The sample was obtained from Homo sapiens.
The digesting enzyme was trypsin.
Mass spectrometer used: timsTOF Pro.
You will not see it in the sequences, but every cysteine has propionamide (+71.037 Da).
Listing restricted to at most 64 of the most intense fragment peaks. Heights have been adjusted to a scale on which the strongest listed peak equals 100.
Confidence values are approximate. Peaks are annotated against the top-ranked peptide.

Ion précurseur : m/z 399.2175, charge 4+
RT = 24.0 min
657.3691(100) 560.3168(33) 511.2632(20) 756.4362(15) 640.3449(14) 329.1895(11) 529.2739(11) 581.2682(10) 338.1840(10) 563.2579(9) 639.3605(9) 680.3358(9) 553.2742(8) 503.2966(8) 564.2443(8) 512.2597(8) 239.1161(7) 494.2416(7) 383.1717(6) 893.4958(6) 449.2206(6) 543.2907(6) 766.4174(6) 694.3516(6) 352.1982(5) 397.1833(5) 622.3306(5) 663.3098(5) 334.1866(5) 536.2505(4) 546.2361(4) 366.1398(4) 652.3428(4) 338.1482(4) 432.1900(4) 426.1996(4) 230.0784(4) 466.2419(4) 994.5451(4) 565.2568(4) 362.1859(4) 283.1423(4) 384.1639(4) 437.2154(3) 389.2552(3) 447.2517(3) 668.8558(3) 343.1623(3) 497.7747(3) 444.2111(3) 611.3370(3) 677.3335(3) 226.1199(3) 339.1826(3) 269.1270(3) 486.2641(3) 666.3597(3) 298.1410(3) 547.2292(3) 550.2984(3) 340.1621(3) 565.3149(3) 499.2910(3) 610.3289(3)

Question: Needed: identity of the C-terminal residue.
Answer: It is lysine (K).

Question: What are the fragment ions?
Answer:
  389.2552 y3
  503.2966 y5
  560.3168 y6
  657.3691 y7
  329.1895 y7++
  756.4362 y8
  893.4958 y9
  447.2517 y9++
  994.5451 y10
  497.7747 y10++
  611.3370 y12++
  668.8558 y13++
  486.2641 y5-NH3
  543.2907 y6-NH3
  640.3449 y7-NH3
  230.0784 int. DN
  239.1161 int. TH
  269.1270 int. PGGG
  334.1866 int. HVP
  338.1840 int. THV
  343.1623 int. LDN
  352.1982 int. ITH
  444.2111 int. DNIT
  466.2419 int. NITH
  511.2632 int. PGGGNK

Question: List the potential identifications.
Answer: GSLDNITHVPGGGNKK, almost certain, 99%

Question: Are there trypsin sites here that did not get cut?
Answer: 1 skipped, after K15.

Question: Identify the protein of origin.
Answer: Microtubule-associated protein tau (MAPT, P10636), residues 672 to 687.

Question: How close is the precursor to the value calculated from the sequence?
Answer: Taking 399.2140 as the calculated m/z, the error equals +8.7 ppm.